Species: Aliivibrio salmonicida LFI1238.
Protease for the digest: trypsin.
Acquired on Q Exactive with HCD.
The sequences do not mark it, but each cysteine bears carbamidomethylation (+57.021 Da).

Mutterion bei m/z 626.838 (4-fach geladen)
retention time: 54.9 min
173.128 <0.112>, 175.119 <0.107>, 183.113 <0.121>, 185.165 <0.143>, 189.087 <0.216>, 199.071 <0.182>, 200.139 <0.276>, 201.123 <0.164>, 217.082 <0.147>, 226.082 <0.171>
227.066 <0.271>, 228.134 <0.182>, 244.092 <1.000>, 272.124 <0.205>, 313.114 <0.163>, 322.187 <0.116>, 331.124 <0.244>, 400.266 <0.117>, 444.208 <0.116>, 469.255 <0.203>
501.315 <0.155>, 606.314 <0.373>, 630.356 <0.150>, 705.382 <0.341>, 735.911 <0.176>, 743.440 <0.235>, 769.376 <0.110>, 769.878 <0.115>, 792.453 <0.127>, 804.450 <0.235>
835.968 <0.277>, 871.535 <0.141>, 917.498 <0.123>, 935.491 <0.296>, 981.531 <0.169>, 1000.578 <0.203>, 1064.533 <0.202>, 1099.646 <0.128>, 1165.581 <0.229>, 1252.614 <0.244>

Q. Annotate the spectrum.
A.
400.27	y3 +PRK
501.32	y4 +T
630.36	y5 +E
743.44	y6 +L
871.54	y7 +K
1000.58	y8 +E
1099.65	y9 +V
735.91	y12 2+ +EEL
792.45	y13 2+ +L
835.97	y14 2+ +S
917.50	y15 2+ +Y
981.53	y17 2+ +GA
217.08	b2 +DT
331.12	b3 +N
444.21	b4 +I
199.07	b2-H2O
313.11	b3-H2O
189.09	a2
228.13	int(VGA)

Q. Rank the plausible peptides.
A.
1. DTNIVGAYSLEELVEKLETPRK [99%]
Apparently also in the isolation window: DQVGDLSTEMVVHFFR, charge 3, m/z 627.31; its peaks: y1 175.12, b2 244.09, y2 322.19, y3 469.26, y4 606.31, y5 705.38, y6 804.45, y7 935.49, y8 1064.53, y9 1165.58, y10 1252.61